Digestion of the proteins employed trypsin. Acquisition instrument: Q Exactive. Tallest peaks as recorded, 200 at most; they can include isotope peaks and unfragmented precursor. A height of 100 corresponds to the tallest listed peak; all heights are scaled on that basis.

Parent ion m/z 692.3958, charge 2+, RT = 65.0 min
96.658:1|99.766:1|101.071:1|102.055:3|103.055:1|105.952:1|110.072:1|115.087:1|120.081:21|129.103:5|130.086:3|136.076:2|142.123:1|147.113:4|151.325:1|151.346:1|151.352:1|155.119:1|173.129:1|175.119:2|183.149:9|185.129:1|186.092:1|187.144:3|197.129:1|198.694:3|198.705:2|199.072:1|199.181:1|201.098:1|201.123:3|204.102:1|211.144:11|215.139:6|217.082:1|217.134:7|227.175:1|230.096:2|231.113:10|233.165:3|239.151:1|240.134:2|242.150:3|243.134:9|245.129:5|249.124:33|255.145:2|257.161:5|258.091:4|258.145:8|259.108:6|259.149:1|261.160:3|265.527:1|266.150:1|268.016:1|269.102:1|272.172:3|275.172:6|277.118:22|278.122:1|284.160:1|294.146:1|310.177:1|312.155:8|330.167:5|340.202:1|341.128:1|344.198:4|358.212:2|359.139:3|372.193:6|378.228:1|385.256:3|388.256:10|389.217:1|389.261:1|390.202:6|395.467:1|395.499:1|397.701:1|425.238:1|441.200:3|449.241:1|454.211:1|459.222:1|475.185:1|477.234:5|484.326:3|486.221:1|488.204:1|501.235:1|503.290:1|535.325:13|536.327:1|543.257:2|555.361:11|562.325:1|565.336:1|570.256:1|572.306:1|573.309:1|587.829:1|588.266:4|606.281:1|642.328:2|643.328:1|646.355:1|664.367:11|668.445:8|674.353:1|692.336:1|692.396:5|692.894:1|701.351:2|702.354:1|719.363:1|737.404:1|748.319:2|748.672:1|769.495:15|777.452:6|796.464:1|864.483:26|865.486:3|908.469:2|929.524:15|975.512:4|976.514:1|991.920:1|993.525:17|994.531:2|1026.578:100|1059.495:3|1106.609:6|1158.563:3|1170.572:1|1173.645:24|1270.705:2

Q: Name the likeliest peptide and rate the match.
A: LPFPC[Carbamidomethyl]TIAVLPR, confident

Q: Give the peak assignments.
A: 175.119 y1, 272.172 y2, 385.256 y3, 484.326 y4, 555.361 y5, 668.445 y6, 769.495 y7, 929.524 y8, 1026.578 y9, 1173.645 y10, 1270.705 y11, 211.144 b2, 358.212 b3, 255.145 y2-NH3, 340.202 b3-H2O, 183.149 a2, 692.396 prec²⁺, 185.129 IA internal, 187.144 TI-CO internal, 197.129 TI-H2O internal, 215.139 TI internal, 217.134 PF-CO internal, 230.096 PC[Carbamidomethyl]-CO internal, 245.129 PF internal, 258.091 PC[Carbamidomethyl] internal, 341.128 PC[Carbamidomethyl]T-H2O internal, 359.139 PC[Carbamidomethyl]T internal, 543.257 PC[Carbamidomethyl]TIA internal, 642.328 PC[Carbamidomethyl]TIAV internal, 120.081 immonium F, 643.328 PC[Carbamidomethyl]TIAV internal 13C, 692.894 prec²⁺ 13C
Likely interfering peptide: EFIESIEFLQK, charge 2, m/z 691.86; its peaks: 147.113 y1, 275.172 y2, 277.118 b2, 388.256 y3, 390.202 b3, 535.325 y4, 606.281 b5, 664.367 y5, 719.363 b6, 777.452 y6, 864.483 y7, 993.525 y8, 1106.609 y9